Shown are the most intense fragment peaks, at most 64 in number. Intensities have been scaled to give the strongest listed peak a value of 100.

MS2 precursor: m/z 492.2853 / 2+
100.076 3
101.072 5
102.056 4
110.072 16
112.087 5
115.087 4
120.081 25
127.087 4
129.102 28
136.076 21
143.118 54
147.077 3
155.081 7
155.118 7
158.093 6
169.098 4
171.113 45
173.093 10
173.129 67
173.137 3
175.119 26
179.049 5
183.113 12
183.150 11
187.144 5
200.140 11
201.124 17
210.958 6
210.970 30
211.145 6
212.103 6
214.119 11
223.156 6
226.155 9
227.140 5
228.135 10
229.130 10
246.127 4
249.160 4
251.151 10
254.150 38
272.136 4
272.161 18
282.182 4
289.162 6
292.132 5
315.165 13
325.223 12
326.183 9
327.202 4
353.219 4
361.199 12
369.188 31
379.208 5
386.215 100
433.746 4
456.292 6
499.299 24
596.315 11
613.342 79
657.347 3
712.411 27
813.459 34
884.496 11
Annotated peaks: Imm-R-NH3 = 112.09, PG-CO internal = 127.09, a2 = 143.12, PG internal = 155.08, y1-NH3 = 158.09, b2 = 171.11, AT internal = 173.09, TV-CO internal = 173.13, y1 = 175.12, TV-H2O internal = 183.11, LP-CO internal = 183.15, NL-CO internal = 200.14, TV internal = 201.12, LP internal = 211.15, PGG internal = 212.10, VN internal = 214.12, NL internal = 228.14, b3-H2O = 254.15, y3-NH3 = 272.14, b3 = 272.16, y3 = 289.16, TVN internal = 315.17, VNL internal = 327.20, b4-H2O = 353.22, y4-NH3 = 369.19, y4 = 386.22, y9-H2O²⁺ = 433.75, y5 = 499.30, y6-NH3 = 596.32, y6 = 613.34, y7 = 712.41, y8 = 813.46, y9 = 884.50
Candidate peptides:
1. VATVNLPGGR 99%
Elemental formula: C42H74N14O13; Calculated mass: 982.5560 Da; Mass error: +0.1 ppm; Backbone bonds with an ion: 8 of 9; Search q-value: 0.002

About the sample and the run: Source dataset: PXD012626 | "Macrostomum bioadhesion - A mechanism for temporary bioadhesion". Taxon: Macrostomum lignano. Experimental condition: strain: DV1. The proteins were cleaved with trypsin. Spectra were acquired by HCD fragmentation; the instrument was Q Exactive.